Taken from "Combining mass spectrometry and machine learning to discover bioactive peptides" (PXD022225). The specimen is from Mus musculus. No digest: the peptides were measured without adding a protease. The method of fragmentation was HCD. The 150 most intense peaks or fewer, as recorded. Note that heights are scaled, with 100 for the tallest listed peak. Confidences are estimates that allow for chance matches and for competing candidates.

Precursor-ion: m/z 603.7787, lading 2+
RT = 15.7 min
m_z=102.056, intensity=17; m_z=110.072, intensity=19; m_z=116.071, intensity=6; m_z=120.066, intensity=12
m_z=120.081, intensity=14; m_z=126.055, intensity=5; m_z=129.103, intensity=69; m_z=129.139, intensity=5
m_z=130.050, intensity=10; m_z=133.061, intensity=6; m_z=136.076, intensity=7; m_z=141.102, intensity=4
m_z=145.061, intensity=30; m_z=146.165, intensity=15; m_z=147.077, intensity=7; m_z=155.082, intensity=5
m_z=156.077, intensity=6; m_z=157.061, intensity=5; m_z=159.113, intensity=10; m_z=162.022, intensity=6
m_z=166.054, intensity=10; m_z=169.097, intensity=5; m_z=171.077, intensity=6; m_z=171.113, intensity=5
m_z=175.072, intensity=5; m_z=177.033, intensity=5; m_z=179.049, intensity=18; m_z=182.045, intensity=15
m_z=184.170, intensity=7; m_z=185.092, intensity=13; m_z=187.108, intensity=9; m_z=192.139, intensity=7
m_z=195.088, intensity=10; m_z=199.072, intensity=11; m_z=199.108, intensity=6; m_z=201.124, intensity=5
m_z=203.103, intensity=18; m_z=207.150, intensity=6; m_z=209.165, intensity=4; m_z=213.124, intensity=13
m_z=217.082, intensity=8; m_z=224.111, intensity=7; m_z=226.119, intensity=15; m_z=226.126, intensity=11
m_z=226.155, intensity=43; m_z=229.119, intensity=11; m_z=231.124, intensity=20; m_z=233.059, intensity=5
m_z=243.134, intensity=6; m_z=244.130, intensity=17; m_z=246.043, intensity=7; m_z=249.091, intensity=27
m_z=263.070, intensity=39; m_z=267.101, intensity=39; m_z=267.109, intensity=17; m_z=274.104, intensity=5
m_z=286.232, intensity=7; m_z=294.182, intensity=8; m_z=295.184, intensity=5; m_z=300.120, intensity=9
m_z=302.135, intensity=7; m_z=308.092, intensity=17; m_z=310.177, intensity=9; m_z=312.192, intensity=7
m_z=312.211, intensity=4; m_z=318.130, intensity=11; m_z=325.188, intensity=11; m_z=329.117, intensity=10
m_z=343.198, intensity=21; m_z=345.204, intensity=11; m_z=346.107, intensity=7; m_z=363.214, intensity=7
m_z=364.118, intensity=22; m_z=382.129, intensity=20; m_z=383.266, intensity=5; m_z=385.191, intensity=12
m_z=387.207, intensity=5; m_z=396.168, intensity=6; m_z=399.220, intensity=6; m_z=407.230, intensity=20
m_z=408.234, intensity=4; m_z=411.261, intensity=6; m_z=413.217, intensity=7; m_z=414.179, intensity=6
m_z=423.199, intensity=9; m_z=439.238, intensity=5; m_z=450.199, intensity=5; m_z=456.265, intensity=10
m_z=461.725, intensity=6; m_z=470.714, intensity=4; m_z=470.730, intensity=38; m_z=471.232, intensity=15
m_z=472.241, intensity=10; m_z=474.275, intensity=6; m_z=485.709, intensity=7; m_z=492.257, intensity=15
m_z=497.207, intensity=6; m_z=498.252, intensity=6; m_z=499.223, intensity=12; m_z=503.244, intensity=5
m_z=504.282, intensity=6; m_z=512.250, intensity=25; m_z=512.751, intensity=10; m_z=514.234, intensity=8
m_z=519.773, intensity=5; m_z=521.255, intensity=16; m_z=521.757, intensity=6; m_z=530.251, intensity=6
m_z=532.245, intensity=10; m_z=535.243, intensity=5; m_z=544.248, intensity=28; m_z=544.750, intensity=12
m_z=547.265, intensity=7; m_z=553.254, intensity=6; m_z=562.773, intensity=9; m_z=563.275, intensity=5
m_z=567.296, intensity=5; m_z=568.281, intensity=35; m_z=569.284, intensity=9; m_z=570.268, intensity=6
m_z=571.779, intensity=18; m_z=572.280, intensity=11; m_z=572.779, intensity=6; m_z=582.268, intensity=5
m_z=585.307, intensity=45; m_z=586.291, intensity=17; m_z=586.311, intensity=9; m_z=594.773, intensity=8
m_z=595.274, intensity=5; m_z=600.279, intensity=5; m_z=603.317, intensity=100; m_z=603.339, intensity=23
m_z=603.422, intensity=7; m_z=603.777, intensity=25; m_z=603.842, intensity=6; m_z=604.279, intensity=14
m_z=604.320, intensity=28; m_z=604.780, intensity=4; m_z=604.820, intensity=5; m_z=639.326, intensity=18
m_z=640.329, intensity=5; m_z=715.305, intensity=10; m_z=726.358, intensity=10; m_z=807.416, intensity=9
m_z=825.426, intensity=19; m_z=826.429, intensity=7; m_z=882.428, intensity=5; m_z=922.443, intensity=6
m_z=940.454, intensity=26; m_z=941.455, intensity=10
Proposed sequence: PKHEFSVDM[Oxidation]T 0.99
Elemental formula: C52H79N13O18S
Error: +3.5 ppm
Source protein: Copper transport protein ATOX1 (Atox1, O08997)
Residues the ladder does not order: P1-K2
Fragment ions:
  120.066 y(1)
  267.101 y(2)
  382.129 y(3)
  715.305 y(6)
  226.155 b(2)
  363.214 b(3)
  492.257 b(4)
  639.326 b(5)
  726.358 b(6)
  825.426 b(7)
  413.217 b(7)^2
  940.454 b(8)
  470.730 b(8)^2
  544.248 b(9)^2
  102.056 y(1)-H2O
  203.103 y(2)-CH4SO
  249.091 y(2)-H2O
  318.130 y(3)-CH4SO
  364.118 y(3)-H2O
  345.204 b(3)-H2O
  807.416 b(7)-H2O
  922.443 b(8)-H2O
  461.725 b(8)-H2O^2
  535.243 b(9)-H2O^2
  571.779 parent-CH4SO^2
  594.773 parent-H2O^2
  603.777 parent^2
  302.135 int. SVD
  396.168 int. HEF-H2O
  414.179 int. HEF
  110.072 imm(H)
  120.081 imm(F)
  471.232 b(8)^2 M+1
  544.750 b(9)^2 M+1
  572.280 parent-CH4SO^2 M+1
  572.779 parent-CH4SO^2 M+2
  595.274 parent-H2O^2 M+1
  604.279 parent^2 M+1
  604.780 parent^2 M+2
  640.329 b(5) M+1
  826.429 b(7) M+1
  941.455 b(8) M+1